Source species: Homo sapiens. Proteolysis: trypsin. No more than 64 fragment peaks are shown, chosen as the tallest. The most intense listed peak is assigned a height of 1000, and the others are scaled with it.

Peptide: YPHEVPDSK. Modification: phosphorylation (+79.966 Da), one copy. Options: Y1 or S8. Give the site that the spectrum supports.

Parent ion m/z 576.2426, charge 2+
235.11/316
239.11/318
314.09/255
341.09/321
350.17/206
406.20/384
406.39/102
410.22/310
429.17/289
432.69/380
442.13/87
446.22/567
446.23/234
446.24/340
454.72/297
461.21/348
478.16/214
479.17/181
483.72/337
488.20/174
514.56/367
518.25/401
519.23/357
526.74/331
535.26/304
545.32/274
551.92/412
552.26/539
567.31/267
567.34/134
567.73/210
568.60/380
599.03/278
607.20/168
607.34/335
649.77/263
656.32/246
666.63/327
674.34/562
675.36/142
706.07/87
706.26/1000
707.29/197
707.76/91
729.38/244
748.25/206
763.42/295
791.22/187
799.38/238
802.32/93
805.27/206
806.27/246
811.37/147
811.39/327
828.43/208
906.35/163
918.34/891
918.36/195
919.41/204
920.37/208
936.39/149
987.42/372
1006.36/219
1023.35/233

The modification is on Y1: Y(+79.97)PHEVPDSK. The ions y4 at 446.22, b5 at 706.26 and b7 at 918.34 fit Y1 and not S8.

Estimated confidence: 99%
Ion assignments: 341.09 = b2, 406.20 = y7^2, 446.22 = y4, 454.72 = y8^2, 478.16 = b3, 567.73 = precursor-NH3^2, 607.20 = b4, 656.32 = y6-H2O, 674.34 = y6, 706.26 = b5, 811.39 = y7, 918.34 = b7